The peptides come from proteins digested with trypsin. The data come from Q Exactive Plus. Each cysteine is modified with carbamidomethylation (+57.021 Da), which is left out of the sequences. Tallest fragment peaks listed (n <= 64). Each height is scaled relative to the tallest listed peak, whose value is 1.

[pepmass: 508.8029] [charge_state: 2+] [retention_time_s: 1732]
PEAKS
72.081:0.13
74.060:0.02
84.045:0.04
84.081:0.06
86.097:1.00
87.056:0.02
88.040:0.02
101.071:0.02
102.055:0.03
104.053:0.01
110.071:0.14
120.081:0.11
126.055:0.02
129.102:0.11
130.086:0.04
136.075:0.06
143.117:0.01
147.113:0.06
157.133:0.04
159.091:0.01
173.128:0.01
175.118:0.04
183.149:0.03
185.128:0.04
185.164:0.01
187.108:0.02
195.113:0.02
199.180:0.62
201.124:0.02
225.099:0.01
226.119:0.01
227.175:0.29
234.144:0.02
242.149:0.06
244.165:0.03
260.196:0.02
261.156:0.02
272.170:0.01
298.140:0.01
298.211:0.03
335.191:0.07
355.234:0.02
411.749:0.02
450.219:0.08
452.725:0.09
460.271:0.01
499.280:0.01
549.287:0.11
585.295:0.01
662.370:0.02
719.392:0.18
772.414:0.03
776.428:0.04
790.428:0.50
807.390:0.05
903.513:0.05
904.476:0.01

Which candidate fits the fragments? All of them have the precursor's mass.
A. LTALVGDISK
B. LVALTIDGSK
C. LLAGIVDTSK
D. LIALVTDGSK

The answer is C, LLAGIVDTSK. How many b and y ions does each candidate match? 3 for A, 3 for B, 12 for C and 7 for D.

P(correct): 0.99
Ion assignments:
86.10: imm L/I
199.18: a2
790.43: y8
227.18: b2
719.39: y7
72.08: imm V
129.10: y1-H2O
549.29: y5
450.22: y4
335.19: y3
242.15: internal LAG
147.11: y1
84.08: imm K-NH3
903.51: y9
130.09: y1-NH3
157.13: internal LA-CO
185.13: internal LA
772.41: y8-H2O
298.21: b3
662.37: y6
74.06: imm T
355.23: b4
234.14: y2
88.04: imm D